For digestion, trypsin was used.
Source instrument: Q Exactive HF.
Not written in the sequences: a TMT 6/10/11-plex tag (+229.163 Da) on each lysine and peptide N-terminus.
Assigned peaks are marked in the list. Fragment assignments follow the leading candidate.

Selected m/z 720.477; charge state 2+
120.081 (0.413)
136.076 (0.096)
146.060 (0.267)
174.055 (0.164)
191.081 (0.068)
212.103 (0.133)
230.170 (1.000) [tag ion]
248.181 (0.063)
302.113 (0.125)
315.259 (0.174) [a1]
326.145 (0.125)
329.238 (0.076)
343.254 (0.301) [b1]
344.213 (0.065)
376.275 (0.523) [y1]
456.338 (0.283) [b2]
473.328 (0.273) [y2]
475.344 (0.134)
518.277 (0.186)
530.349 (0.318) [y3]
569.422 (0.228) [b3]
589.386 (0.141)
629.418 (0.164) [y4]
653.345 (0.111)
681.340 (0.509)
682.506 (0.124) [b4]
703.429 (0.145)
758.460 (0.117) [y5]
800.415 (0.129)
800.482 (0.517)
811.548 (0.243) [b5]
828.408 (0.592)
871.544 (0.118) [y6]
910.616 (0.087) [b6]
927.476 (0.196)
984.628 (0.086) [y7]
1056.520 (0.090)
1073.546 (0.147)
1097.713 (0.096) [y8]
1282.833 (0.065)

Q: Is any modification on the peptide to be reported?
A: No, nothing to report.

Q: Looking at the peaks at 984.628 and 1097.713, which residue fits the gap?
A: Measured gap 113.085 versus residue mass 113.084: a match to leucine or isoleucine (L/I).

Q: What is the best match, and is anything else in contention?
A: {"ILLLEVGPK": "99%"}

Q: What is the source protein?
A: Ubiquinone biosynthesis monooxygenase COQ6, mitochondrial (COQ6, F6W424), residues 135 to 143.